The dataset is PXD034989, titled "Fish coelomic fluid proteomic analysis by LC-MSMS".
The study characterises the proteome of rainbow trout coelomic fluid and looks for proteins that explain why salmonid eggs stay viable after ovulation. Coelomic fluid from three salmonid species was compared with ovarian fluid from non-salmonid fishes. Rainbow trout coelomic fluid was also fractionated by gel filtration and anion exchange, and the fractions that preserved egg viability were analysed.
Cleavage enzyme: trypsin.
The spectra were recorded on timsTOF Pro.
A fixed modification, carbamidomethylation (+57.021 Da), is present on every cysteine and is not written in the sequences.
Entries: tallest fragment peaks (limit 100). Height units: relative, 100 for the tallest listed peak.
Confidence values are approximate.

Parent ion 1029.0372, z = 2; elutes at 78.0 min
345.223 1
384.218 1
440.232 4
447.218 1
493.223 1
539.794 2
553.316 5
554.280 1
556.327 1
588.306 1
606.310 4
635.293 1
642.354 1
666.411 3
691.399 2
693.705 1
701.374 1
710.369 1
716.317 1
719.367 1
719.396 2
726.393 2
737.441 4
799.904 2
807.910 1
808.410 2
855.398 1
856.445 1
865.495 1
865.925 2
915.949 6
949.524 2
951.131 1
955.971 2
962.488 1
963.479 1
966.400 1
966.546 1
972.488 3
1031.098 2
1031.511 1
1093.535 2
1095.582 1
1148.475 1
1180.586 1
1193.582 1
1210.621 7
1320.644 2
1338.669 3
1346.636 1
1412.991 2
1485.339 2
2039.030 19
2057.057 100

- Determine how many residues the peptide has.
  A total of 17 residues.

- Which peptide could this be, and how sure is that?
  ILTDYLQDETQALIHQR
Probability correct: 99%

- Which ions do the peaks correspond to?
  440.232 is y(3), 493.223 is int LTDY, 539.794 is y(9)-NH3^2+, 553.316 is y(4), 588.306 is b(5)-H2O, 606.310 is b(5), 666.411 is y(5), 691.399 is a(6), 701.374 is b(6)-H2O, 719.396 is b(6), 726.393 is y(12)^2+, 737.441 is y(6), 807.910 is y(13)^2+, 808.410 is y(13)^2+ iso1, 865.495 is y(7), 915.949 is y(15)^2+, 949.524 is y(8)-NH3, 962.488 is b(8), 963.479 is y(16)-H2O^2+, 966.546 is y(8), 972.488 is y(16)^2+, 1095.582 is y(9), 1193.582 is y(10)-NH3, 1210.621 is y(10), 1320.644 is b(11), 1338.669 is y(11), 2057.057 is prec

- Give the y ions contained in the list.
  y3, y4, y5, y6, y7, y8, y9, y10, y11, y12, y13, y15 and y16.

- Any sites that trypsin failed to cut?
  There are none.

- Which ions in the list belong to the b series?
  b5, b6, b8 and b11.

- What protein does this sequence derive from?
  Sulfhydryl oxidase (LOC113107130, A0A6P6PYT6, Carassius auratus), residues 547 to 563 (not unique: other genes encoding it, 2).